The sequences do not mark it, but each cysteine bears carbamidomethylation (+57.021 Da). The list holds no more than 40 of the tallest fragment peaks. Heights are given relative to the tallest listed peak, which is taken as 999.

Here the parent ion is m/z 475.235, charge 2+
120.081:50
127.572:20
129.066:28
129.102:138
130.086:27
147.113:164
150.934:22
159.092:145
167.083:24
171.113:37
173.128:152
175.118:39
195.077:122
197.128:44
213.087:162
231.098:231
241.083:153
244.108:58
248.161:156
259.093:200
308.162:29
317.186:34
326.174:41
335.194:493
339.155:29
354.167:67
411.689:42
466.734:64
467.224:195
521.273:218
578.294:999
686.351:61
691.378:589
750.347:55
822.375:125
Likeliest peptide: EELGWSTK (confidence 0.99)
Calculated mass: 948.4553 Da | Bond coverage: 6 of 7 | Source protein: UDP-glucose 4-epimerase (LOC113503711, A0A7E5WLG4) | Organism: Trichoplusia ni | Precursor neutral mass: 948.455 Da | Order not shown by the fragments: none
Peak identities: y1 at 147.113, y2 at 248.161, y3 at 335.194, y4 at 521.273, y5 at 578.294, y6 at 691.378, b2 at 259.093, y1-H2O at 129.102, y1-NH3 at 130.086, y3-H2O at 317.186, b2-H2O at 241.083, b3-H2O at 354.167, a2 at 231.098, internal LG at 171.113, internal GW at 244.108, immonium W at 159.092

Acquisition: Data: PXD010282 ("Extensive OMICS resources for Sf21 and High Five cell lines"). Species listed for the study: Spodoptera frugiperda and Trichoplusia ni. The peptides result from digestion with trypsin. Note that fragments of known charge are reported as if singly charged.